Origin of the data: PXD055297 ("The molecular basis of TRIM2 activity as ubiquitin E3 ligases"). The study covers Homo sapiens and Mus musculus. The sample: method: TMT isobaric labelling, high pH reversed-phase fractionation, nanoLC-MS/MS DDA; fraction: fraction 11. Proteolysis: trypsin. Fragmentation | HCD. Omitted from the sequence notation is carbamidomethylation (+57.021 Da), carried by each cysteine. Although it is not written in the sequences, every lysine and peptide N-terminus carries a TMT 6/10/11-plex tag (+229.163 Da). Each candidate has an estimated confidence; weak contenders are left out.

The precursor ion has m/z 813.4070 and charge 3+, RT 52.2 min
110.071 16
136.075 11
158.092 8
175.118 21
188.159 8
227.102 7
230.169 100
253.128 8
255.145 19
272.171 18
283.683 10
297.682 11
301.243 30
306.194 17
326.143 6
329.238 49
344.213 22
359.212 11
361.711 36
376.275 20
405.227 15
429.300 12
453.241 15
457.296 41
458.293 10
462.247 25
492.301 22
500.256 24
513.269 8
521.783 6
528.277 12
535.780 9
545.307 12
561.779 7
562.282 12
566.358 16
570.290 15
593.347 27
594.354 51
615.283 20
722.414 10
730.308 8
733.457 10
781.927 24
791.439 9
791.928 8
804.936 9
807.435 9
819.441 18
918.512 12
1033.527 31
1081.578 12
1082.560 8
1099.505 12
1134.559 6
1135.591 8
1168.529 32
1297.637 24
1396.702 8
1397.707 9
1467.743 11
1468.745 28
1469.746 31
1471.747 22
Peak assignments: y1 +R at 175.118, y2 +P at 272.171, y4 +NN at 500.256, y5 +D at 615.283, y6 +D at 730.308, y10 at 1099.505, y11 +S[Dehydrated] at 1168.529, b1 +N at 344.213, b2 +L at 457.296, b3 +H at 594.354, b3 2+ at 297.682, b4 +Q at 722.414, b4 2+ at 361.711, b5 2+ +S at 405.227, b6 2+ +N at 462.247, b7 2+ +F at 535.780, b11 at 1396.702, b12 +A at 1467.743, y1-NH3 at 158.092, y2-NH3 at 255.145, b5-H2O at 791.439, b6-H2O 2+ at 453.241, b8-H2O 2+ at 570.290, a2 at 429.300, a3 at 566.358, int(NNP) at 326.143, immonium H at 110.071, tag ion at 230.169, b11 isotope at 1397.707
Ranked matches:
- NLHQSNFSLS[Dehydrated]GAQIDDNNPR [55%]
- NLHQSNFS[Dehydrated]LSGAQIDDNNPR [35%]
The doubt is over which residue is modified.
Observed mass: 2437.199 Da